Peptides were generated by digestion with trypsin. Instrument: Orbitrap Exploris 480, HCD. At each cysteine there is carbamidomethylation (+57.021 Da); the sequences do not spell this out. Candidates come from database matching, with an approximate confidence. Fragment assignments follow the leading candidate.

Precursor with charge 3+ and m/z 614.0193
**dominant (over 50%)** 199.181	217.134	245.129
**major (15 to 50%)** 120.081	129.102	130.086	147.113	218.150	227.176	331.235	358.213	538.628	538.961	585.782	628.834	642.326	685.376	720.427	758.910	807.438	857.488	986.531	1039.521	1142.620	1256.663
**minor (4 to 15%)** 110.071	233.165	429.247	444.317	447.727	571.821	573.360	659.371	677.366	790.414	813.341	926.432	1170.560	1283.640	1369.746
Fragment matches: 147.113 y1; 218.150 y2; 331.235 y3; 444.317 y4; 573.360 y5; 720.427 y6; 857.488 y7; 429.247 y7++; 986.531 y8; 1142.620 y10; 1256.663 y11; 628.834 y11++; 1369.746 y12; 685.376 y12++; 758.910 y13++; 807.438 y14++; 538.628 y14+++; 227.176 b2; 129.102 y1-H2O; 130.086 y1-NH3; 199.181 a2; 217.134 int(PF-CO); 245.129 int(PF); 358.213 int(LPF); 110.071 Imm-H; 120.081 Imm-F; 538.961 y14+++ isotope
Top hit: ILPFLNGVEHFEILAK (firm)
Calculated mass: 1839.0295 Da; Precursor mass error: +3.6 ppm; Measured neutral mass: 1839.036 Da; Order not fixed by the main ion series: G7-V8